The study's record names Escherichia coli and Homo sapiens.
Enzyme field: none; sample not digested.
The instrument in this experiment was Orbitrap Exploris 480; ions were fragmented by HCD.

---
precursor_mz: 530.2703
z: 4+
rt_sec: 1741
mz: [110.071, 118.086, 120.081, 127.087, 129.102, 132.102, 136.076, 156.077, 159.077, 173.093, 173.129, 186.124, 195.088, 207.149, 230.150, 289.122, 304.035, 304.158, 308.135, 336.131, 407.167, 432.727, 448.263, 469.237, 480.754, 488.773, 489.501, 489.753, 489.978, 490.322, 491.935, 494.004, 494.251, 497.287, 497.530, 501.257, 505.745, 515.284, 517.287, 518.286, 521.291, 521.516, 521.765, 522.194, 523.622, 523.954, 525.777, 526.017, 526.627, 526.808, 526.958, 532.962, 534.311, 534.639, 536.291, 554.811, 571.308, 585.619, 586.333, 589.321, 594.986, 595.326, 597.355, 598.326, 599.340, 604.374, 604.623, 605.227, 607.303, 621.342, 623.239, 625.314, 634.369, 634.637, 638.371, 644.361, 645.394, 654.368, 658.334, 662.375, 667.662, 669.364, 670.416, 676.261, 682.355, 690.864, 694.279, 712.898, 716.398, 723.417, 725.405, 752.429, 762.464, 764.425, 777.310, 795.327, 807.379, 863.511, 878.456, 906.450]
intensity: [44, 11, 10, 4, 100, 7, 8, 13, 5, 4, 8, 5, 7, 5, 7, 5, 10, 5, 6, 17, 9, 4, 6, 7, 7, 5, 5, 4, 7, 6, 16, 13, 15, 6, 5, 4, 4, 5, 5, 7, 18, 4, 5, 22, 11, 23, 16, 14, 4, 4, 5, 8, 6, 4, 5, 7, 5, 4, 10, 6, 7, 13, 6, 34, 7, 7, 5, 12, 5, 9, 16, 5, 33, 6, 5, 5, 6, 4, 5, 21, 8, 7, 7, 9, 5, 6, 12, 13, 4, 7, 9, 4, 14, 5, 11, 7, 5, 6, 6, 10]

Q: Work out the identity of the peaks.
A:
- 118.086: y1 +V
- 634.369: y5
- 762.464: y6 +K
- 863.511: y7 +T
- 554.811: y10(2+) +GST
- 598.326: y11(2+) +S
- 662.375: y12(2+) +K
- 712.898: y13(2+) +T
- 532.962: y15(3+) +TA
- 571.308: y16(3+) +D
- 594.986: y17(3+) +A
- 480.754: y18(4+) +H
- 336.131: b3 +(-17.03)-QSH
- 407.167: b4 +A
- 522.194: b5 +D
- 623.239: b6 +T
- 694.279: b7 +A
- 795.327: b8 +T
- 585.619: b17(3+)
- 634.637: b18(3+) +F
- 667.662: b19(3+) +V
- 589.321: y11-18(2+)
- 605.227: b6-18
- 777.310: b8-18
- 308.135: a3
- 526.017: p-17(4+)
- 173.093: int(TA)
- 230.150: int(TK)
- 517.287: int(NRFV)
- 110.071: immonium H
- 120.081: immonium F
- 595.326: y17(3+) 13C

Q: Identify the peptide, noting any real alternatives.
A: (-17.03)-QSHADTATKSGSTTKNRFVV
Conf.: almost certain, 99%